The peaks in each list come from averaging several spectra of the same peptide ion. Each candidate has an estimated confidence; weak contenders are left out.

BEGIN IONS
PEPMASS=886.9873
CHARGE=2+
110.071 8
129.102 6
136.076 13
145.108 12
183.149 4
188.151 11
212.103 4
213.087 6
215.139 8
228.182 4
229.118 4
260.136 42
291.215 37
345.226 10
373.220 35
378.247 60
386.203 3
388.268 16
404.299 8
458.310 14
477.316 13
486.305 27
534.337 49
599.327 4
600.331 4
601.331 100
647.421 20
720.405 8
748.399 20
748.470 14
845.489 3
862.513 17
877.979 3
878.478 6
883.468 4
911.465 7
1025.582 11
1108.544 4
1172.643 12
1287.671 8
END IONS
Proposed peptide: (+144.10)-DLLDFYNTLGVSK(+144.10)
Match confidence: 99%
Not ruled out: none
PTMs: an iTRAQ 4-plex tag on the N-terminus and an iTRAQ 4-plex tag on K13
Elemental formula: C76[13C]6H129N17[15N]2O24
Theoretical neutral mass: 1771.9600 Da
Identified fragments:
y1 291.215
y2 378.247
y3 477.316
y4 534.337
y5 647.421
y6 748.470
y7 862.513
y8 1025.582
y9 1172.643
y10 1287.671
b1 260.136
b2 373.220
b3 486.305
b4 601.331
b5 748.399
b6 911.465
y7-NH3 845.489
b8-H2O 1108.544
a2 345.226
a3 458.310
a5 720.405
a6 883.468
precursor-H2O²⁺ 877.979
precursor-NH3²⁺ 878.478
internal TL 215.139
internal LD 229.118
internal NTLG 386.203
imm(Y) 136.076
tag ion 145.108

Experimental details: Sample species: Plasmodium falciparum. Fragment ions were generated by HCD.